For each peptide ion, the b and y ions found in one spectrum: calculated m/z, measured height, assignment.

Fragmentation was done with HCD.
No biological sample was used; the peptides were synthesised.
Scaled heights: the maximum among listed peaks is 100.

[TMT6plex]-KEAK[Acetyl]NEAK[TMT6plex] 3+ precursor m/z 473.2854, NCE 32
224.160: 2% "y2++"
279.676: 8% "b3++"
345.703: 2% "y4++"
358.265: 3% "b1"
364.729: 20% "b4++"
376.276: 100% "y1"
421.750: 7% "b5++"
447.313: 96% "y2"
486.272: 10% "b6++"
487.308: 33% "b2"
558.345: 61% "b3"
576.355: 56% "y3"
690.398: 38% "y4"
728.450: 21% "b4"
842.493: 2% "b5"

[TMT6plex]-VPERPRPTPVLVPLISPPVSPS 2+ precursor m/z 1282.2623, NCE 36
203.103: 11% "y2"
290.135: 10% "y3"
329.239: 27% "b1"
486.256: 9% "y5"
555.334: 4% "b3"
583.309: 100% "y6"
670.341: 7% "y7"
711.435: 8% "b4"
736.451: 8% "b11++"
785.985: 10% "b12++"
834.512: 5% "b13++"
891.054: 22% "b14++"
947.596: 11% "b15++"
964.589: 4% "b6"
991.112: 13% "b16++"
993.562: 4% "y10"
1005.099: 14% "y19++"
1039.638: 6% "b17++"
1088.164: 3% "b18++"
1118.147: 6% "y21++"
1137.699: 5% "b19++"
1181.215: 8% "b20++"
1229.741: 4% "b21++"

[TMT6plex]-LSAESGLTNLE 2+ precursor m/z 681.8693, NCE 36
148.060: 14% "y1"
261.145: 25% "y2"
343.254: 14% "b1"
375.187: 2% "y3"
430.286: 10% "b2"
476.235: 1% "y4"
501.323: 18% "b3"
630.366: 39% "b4"
717.398: 25% "b5"
774.419: 100% "b6"
887.504: 35% "b7"
988.551: 12% "b8"
1102.594: 15% "b9"

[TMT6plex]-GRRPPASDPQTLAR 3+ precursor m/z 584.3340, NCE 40
175.119: 25% "y1"
246.156: 3% "y2"
287.192: 1% "b1"
300.201: 3% "b3++"
343.203: 3% "y6++"
359.240: 2% "y3"
432.772: 1% "b6++"
443.293: 1% "b2"
460.288: 4% "y4"
476.288: 6% "b7++"
533.801: 91% "b8++"
576.804: 3% "y11++"
582.328: 3% "b9++"
588.346: 2% "y5"
599.394: 2% "b3"
646.357: 8% "b10++"
654.855: 2% "y12++"
685.399: 100% "y6"
696.881: 4% "b11++"
753.423: 3% "b12++"
788.941: 7% "b13++"
800.426: 1% "y7"
887.458: 3% "y8"
958.495: 2% "y9"
1055.548: 2% "y10"
1066.595: 1% "b8"
1152.601: 7% "y11"

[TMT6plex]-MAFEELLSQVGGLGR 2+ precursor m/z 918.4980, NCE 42
175.119: 39% "y1"
232.140: 12% "y2"
345.224: 4% "y3"
361.211: 100% "b1"
402.246: 13% "y4"
432.248: 74% "b2"
459.267: 28% "y5"
558.336: 14% "y6"
579.316: 34% "b3"
686.394: 8% "y7"
708.359: 40% "b4"
738.396: 1% "y14++"
773.426: 20% "y8"
837.401: 85% "b5"
886.510: 16% "y9"
950.485: 44% "b6"
999.595: 18% "y10"
1063.570: 14% "b7"
1128.637: 16% "y11"
1150.602: 7% "b8"
1257.680: 10% "y12"
1278.660: 2% "b9"
1377.729: 1% "b10"
1404.748: 11% "y13"
1475.785: 17% "y14"
1661.877: 3% "b14"